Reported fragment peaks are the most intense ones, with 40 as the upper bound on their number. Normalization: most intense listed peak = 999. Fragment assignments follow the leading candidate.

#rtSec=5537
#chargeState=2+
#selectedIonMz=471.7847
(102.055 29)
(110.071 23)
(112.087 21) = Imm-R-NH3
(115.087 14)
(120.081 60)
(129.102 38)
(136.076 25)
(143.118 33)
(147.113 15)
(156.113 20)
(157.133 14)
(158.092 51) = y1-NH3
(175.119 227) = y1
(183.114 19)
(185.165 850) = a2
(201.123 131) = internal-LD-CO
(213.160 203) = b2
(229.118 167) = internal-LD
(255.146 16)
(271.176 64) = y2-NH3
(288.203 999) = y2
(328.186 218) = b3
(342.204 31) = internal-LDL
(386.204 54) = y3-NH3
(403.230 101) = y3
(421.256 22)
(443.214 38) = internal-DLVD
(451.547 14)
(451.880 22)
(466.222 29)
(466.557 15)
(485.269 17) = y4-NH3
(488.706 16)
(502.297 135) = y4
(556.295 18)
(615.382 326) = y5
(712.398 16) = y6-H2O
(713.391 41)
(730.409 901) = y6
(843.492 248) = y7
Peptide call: VLDLVDLR
Est. probability: 99%
Runners-up: none close
Modified residues: none
Calculated monoisotopic mass: 941.5546 Da
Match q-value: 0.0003
Species: Cupriavidus metallidurans
Precursor neutral mass: 941.555 Da
Order not fixed by the main ion series: none

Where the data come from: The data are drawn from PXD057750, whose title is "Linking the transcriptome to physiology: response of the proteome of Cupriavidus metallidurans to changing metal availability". The sample was obtained from Cupriavidus metallidurans CH34. The sample: medium: Tris-buffered mineral salt medium with sodium gluconate. Digestion protease: trypsin. Fragment spectra were generated by HCD and measured on Orbitrap Exploris 480.